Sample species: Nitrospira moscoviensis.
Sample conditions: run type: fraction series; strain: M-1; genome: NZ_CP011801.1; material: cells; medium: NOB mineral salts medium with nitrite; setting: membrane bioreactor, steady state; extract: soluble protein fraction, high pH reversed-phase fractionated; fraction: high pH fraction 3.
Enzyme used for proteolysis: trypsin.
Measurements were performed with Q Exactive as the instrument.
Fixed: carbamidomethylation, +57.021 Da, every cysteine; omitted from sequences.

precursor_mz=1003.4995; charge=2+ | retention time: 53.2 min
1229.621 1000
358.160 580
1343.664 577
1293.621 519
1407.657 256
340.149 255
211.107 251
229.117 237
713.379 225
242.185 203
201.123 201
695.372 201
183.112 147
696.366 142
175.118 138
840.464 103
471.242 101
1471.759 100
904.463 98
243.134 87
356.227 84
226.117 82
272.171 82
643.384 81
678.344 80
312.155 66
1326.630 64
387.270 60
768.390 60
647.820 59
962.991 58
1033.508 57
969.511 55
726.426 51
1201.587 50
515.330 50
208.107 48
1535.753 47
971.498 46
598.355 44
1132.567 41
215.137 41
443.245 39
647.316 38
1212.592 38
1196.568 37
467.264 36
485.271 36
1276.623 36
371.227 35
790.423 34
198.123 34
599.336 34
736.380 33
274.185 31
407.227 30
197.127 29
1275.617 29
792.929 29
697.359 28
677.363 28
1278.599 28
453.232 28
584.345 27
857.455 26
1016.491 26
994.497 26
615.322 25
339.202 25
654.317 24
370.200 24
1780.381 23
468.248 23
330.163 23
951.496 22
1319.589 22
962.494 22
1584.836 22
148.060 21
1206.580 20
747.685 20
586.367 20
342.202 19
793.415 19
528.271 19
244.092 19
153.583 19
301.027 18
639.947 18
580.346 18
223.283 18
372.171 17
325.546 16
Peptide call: EVELKNPYENM(+15.99)GAQLVR (confidence 99%)
Theoretical neutral mass: 2004.9939 Da | Error: -4.7 ppm | Explained intensity: 80% | Backbone bonds with an ion: 15 of 16 | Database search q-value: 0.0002 | Source protein: Chaperonin GroEL (groEL, A0A0K2G9S5) | Species: Nitrospira moscoviensis
Peak identities: 175.118 y1; 274.185 y2; 387.270 y3; 515.330 y4; 586.367 y5; 643.384 y6; 790.423 y7; 904.463 y8; 1033.508 y9; 1196.568 y10; 1293.621 y11; 647.316 y11²⁺; 1407.657 y12; 1535.753 y13; 768.390 y13²⁺; 229.117 b2; 358.160 b3; 471.242 b4; 599.336 b5; 713.379 b6; 726.426 y7-CH4SO; 840.464 y8-CH4SO; 969.511 y9-CH4SO; 1016.491 y9-NH3; 1132.567 y10-CH4SO; 1229.621 y11-CH4SO; 1275.617 y11-H2O; 1343.664 y12-CH4SO; 1471.759 y13-CH4SO; 736.380 y13-CH4SO²⁺; 1584.836 y14-CH4SO; 211.107 b2-H2O; 340.149 b3-H2O; 453.232 b4-H2O; 695.372 b6-H2O; 793.415 b7-NH3; 201.123 a2; 330.163 a3; 443.245 a4; 971.498 p-CH4SO²⁺; 994.497 p-H2O²⁺; 215.137 internal EL-CO; 242.185 internal LK; 243.134 internal EL; 244.092 internal EN; 342.202 internal VEL; 356.227 internal LKN; 371.227 internal ELK; 485.271 internal ELKN; 647.820 y11²⁺ isotope; 1276.623 y11-H2O isotope